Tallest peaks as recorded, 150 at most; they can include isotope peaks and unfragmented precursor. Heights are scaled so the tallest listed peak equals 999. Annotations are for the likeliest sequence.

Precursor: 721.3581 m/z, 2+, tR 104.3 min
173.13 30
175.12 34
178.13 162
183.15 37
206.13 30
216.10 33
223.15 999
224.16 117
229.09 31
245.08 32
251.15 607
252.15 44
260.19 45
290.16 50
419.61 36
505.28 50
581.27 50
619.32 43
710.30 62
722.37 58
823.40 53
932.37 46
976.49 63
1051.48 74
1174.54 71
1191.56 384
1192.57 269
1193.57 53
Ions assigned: y2 +LK at 260.19 | y4 +NM at 505.28 | y5 +N at 619.32 | y8 +DEL at 976.49 | y10 +SQ at 1191.56 | b2 +HI at 251.15 | b5 +SQD at 581.27 | b6 +E at 710.30 | b7 +L at 823.40 | b9 +NN at 1051.48 | y10-NH3 at 1174.54 | a2 at 223.15 | internal SQ at 216.10 | internal NN at 229.09 | internal DE at 245.08 | a2 M+1 at 224.16 | b2 M+1 at 252.15 | y10 M+1 at 1192.57 | y10 M+2 at 1193.57
Match: HISQDELNNMLK
ID confidence: 0.99
Mods: none; Elemental formula: C60H100N18O21S; Precursor error: -1.0 ppm; Matched intensity: 86%; Residues whose order the peaks leave open: H1-I2, S3-Q4, L11-K12

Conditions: Sample conditions: organism: Trichodesmium; material: colonies of mixed morphology; setting: open ocean surface, subtropical Atlantic; extract: SDS protein extract, tryptic digest. Digestion protease: trypsin. The measurements were made on Q Exactive HF.